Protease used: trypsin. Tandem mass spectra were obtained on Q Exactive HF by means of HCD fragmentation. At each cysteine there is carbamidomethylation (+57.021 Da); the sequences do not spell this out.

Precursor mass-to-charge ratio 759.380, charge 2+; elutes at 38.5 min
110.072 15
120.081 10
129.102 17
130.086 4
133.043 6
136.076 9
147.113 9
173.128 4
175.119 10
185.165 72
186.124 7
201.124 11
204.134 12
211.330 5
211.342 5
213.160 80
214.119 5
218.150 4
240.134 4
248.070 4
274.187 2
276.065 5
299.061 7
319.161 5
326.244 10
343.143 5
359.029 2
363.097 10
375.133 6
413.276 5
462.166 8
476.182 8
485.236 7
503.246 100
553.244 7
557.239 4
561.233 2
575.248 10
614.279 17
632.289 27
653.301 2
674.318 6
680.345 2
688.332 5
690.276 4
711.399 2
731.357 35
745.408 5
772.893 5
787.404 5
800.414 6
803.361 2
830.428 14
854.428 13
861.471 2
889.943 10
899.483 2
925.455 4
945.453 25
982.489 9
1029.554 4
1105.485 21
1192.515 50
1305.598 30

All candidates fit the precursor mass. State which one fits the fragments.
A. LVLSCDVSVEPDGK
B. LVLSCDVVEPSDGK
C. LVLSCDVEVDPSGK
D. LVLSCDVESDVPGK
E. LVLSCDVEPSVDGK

Option B: LVLSCDVVEPSDGK.

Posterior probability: 99%
Explained peaks: 147.11 is y1 +K, 204.13 is y2 +G, 319.16 is y3 +D, 503.25 is y5 +PS, 632.29 is y6 +E, 731.36 is y7 +V, 830.43 is y8 +V, 945.45 is y9 +D, 1105.49 is y10 +C, 553.24 is y10++, 1192.52 is y11 +S, 1305.60 is y12 +L, 653.30 is y12++, 213.16 is b2 +LV, 326.24 is b3 +L, 413.28 is b4 +S, 688.33 is b6 +CD, 787.40 is b7 +V, 129.10 is y1-H2O, 130.09 is y1-NH3, 186.12 is y2-H2O, 485.24 is y5-H2O, 614.28 is y6-H2O, 185.17 is a2, 173.13 is LS-CO internal, 201.12 is LS internal, 248.07 is SC internal, 276.07 is CD internal, 363.10 is SCD internal, 375.13 is CDV internal, 462.17 is SCDV internal, 476.18 is LSCD internal, 133.04 is immonium C(cam)